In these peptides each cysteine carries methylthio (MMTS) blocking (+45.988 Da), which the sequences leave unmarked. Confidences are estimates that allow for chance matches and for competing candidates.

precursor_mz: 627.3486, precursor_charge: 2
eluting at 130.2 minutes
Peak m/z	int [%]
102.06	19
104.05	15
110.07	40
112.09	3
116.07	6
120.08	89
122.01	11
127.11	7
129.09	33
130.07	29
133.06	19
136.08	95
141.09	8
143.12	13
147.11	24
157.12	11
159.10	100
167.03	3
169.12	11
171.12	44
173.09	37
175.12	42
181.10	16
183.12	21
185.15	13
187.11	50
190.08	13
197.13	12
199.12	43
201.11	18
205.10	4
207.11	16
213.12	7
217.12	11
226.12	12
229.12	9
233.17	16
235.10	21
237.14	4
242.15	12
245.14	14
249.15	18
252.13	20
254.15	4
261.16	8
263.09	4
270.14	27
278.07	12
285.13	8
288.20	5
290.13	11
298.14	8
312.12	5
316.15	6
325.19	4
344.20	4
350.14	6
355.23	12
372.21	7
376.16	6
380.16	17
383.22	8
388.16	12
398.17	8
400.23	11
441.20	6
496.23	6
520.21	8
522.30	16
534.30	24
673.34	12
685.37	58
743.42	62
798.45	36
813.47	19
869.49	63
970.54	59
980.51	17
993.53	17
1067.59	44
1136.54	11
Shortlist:
1. SVPTAIYSFLR (99%)
Modifications: none; Explained intensity: 36%; Bond coverage: 8 of 10; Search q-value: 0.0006; Neutral mass: 1252.683 Da; Stretches of unproven order: S1-V2, S8-F9
Fragment annotation: 136.08 immonium Y | 120.08 immonium F | 869.49 y7 | 970.54 y8 | 685.37 y5 | 1067.59 y9 | 175.12 y1 | 798.45 y6 | 270.14 int PTA | 534.30 y9(2+) | 252.13 int PTA-18 | 380.16 int YSF-18 | 522.30 y4 | 398.17 int YSF | 288.20 y2 | 112.09 immonium R-17

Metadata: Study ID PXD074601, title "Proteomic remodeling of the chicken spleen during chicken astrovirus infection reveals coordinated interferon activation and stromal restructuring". Derived from Gallus gallus. Conditions of this sample: strain: specific-pathogen-free White Leghorn; material: spleen; time: 4 days post-infection. Enzyme used for proteolysis: trypsin. Acquisition instrument: Q Exactive.